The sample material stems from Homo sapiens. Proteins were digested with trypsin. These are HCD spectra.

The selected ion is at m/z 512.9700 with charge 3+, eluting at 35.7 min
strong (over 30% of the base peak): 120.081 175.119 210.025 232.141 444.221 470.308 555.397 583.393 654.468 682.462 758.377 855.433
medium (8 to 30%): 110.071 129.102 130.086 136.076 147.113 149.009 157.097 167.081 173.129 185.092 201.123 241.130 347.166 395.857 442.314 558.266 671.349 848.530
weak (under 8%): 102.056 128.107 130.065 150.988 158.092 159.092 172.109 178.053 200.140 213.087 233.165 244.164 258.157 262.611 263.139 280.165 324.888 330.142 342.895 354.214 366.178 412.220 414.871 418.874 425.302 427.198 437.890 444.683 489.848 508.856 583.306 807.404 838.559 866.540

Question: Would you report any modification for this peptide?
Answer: No modifications to list.

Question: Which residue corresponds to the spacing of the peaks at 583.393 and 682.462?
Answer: Gap of 99.069 observed, consistent with residue mass 99.068 for valine (V).

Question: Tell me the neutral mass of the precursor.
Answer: 1535.888 Da, which is the difference m/z − 1.00728 multiplied by 3.

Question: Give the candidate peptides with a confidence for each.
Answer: TRIVIVPSLNPDGR 90%

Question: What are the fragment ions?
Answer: internal-PS-28 at 157.097, y1-17 at 158.092, internal-PS-18 at 167.081, internal-SL-28 at 173.129, y1 at 175.119, internal-PS at 185.092, internal-SL at 201.123, internal-PD at 213.087, y2 at 232.141, b2-17 at 241.130, b2 at 258.157, y3-17 at 330.142, y3 at 347.166, b3-17 at 354.214, internal-PSLN at 412.220, y4-17 at 427.198, a4 at 442.314, y4 at 444.221, b4 at 470.308, a5 at 555.397, y5 at 558.266, b5 at 583.393, a6 at 654.468, y6 at 671.349, b6 at 682.462, y7 at 758.377, b8-18 at 848.530, y8 at 855.433, b8 at 866.540